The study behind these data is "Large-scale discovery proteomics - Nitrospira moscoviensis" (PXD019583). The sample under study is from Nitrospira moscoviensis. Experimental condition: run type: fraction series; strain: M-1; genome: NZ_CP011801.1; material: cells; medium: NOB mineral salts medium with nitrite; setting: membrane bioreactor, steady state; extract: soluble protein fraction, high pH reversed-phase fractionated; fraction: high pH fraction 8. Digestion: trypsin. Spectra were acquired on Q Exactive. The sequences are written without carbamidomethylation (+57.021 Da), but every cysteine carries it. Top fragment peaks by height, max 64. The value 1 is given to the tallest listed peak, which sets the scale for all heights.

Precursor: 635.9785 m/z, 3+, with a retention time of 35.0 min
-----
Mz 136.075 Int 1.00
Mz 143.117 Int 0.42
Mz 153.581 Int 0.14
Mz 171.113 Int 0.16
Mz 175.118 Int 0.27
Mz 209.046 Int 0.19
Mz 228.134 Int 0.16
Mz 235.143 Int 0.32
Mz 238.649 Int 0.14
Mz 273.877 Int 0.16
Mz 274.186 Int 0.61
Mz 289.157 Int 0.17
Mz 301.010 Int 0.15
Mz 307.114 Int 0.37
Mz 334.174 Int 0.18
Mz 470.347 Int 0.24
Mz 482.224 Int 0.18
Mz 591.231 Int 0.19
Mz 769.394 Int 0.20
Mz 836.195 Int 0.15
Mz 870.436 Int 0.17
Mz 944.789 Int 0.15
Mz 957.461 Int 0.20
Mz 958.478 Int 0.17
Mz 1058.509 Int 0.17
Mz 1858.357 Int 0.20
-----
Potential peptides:
1. AVYVQASETSTGVSHDVR (0.90)
Mods: none | Chemical formula: C80H128N24O30 | Error: -4.8 ppm | Intensity explained: 55% | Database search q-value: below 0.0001 | Neutral mass: 1904.914 Da | Order not fixed by the main ion series: A1-V2, V4-E8, G12-D16
Ion assignments:
136.08: immonium Y
143.12: a2
171.11: b2
175.12: y1
228.13: int(VQ)
274.19: y2
334.17: b3
769.39: y7
870.44: y8
957.46: y9
1058.51: y10